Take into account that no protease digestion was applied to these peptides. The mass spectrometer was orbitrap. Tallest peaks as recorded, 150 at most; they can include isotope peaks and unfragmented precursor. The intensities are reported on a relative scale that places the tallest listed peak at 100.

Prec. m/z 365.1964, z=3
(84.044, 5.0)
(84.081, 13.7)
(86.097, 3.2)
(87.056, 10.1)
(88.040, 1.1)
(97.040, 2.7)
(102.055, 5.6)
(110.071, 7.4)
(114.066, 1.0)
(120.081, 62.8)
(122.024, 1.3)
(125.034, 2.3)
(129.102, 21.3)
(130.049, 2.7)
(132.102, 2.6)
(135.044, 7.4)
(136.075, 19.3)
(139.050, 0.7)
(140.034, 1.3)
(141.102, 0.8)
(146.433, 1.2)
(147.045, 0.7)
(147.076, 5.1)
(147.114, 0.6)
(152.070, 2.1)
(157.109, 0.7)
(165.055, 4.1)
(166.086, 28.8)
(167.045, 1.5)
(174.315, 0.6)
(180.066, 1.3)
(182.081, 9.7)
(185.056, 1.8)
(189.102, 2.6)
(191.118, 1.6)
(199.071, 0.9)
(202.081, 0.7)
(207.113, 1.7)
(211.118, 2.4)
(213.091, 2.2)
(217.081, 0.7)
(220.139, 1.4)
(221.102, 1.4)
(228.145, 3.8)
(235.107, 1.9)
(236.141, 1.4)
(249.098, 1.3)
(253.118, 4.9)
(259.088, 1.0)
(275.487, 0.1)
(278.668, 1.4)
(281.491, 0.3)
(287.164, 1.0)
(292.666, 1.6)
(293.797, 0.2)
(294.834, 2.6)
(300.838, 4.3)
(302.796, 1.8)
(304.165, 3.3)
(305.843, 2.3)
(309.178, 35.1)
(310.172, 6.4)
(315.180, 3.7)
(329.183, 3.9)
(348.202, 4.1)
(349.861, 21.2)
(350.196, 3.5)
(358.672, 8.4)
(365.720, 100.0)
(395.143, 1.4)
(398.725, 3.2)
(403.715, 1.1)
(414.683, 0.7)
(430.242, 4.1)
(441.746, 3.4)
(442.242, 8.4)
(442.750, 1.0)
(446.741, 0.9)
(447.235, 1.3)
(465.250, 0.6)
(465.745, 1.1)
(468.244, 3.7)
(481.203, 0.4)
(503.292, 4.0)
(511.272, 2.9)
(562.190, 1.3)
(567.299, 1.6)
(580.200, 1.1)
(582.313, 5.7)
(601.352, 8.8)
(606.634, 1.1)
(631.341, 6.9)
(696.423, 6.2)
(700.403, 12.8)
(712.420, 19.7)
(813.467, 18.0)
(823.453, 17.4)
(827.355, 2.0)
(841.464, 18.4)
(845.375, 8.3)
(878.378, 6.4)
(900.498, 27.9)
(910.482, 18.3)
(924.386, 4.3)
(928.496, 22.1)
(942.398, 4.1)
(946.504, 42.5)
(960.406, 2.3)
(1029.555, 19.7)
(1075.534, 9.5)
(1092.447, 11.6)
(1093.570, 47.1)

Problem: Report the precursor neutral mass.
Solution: The neutral mass is 1092.567 Da, from (m/z − 1.00728) × 3.

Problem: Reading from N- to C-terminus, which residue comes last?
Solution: It is phenylalanine (F).

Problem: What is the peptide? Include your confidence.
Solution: RAAREKESF (confidence 0.99)

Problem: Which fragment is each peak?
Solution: Imm-E-18 (84.044), Imm-K-17 (84.081), Imm-E (102.055), Imm-F (120.081), y1 (166.086), b2-17 (211.118), b2 (228.145), y2-18 (235.107), y2 (253.118), b5^2 (292.666), b6-17^2 (348.202), b5-17 (567.299), b6 (712.420), a7 (813.467), b7-18 (823.453), b7 (841.464), a8 (900.498), b8-18 (910.482), b8 (928.496), p (1093.570)